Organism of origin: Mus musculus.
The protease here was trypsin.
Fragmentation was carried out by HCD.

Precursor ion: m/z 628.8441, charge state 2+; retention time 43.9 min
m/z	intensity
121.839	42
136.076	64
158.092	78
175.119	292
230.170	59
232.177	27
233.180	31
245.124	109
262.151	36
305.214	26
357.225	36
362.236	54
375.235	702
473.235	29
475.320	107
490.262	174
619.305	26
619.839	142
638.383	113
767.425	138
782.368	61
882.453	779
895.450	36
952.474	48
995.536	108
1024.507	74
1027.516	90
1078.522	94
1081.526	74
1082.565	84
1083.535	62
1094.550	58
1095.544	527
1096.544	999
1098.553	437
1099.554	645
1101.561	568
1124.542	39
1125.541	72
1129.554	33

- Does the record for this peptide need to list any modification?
  Yes. Present: a TMTpro tag on the N-terminus.

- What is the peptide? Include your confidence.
  1) (tmtpro)-GLYEDLSR	very high, 99%

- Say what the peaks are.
  136.076 = imm. Y; 158.092 = y(1)-NH3; 175.119 = y(1); 245.124 = y(2)-NH3; 262.151 = y(2); 305.214 = intact tag; 357.225 = y(3)-H2O; 362.236 = b(1); 375.235 = y(3); 473.235 = y(4)-NH3; 475.320 = b(2); 490.262 = y(4); 619.305 = y(5); 619.839 = precursor-H2O^2; 638.383 = b(3); 767.425 = b(4); 782.368 = y(6); 882.453 = b(5); 895.450 = y(7); 995.536 = b(6); 1082.565 = b(7)

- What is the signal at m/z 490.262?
  m/z 490.262 is due to y(4), that is, the last 4 residues (DLSR), charge 1+.

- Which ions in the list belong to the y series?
  y1, y2, y3, y4, y5, y6 and y7.

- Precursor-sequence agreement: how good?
  From the calculated m/z, 628.8439, an error of +0.3 ppm follows.